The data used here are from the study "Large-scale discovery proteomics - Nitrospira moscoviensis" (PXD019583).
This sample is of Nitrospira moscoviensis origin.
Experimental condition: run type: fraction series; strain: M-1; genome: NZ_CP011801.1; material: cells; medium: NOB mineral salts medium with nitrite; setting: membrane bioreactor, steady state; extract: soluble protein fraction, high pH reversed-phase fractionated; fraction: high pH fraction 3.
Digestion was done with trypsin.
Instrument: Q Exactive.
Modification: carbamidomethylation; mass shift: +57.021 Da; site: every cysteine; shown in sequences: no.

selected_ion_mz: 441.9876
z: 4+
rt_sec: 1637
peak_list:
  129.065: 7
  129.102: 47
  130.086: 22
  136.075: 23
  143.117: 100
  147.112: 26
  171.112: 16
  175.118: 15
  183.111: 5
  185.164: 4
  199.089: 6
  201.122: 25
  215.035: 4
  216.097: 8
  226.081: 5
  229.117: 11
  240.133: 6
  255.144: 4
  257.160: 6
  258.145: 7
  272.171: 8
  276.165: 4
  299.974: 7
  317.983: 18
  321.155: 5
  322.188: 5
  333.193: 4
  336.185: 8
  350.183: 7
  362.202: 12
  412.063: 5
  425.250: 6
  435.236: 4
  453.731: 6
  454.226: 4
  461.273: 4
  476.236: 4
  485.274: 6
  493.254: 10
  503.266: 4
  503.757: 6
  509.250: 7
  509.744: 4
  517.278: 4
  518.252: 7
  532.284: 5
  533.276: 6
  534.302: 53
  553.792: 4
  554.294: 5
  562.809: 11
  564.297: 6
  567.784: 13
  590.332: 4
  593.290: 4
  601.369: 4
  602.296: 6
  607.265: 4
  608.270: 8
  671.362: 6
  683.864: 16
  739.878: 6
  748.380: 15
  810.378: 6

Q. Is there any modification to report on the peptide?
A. No, nothing to report.

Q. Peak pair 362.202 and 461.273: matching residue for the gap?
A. Observed 99.071, residue mass 99.068, matched to valine (V).

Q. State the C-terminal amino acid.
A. That is lysine (K).

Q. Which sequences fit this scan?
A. GLVENQHRLEQVSQK
Estimated probability: 0.99

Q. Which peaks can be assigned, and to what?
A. 147.112 y1; 362.202 y3; 461.273 y4; 562.809 y9^2; 683.864 y11^2; 748.380 y12^2; 532.284 y13^3; 171.112 b2; 129.102 y1-H2O; 130.086 y1-NH3; 257.160 y2-H2O; 258.145 y2-NH3; 485.274 y8-H2O^2; 554.294 y9-NH3^2; 143.117 a2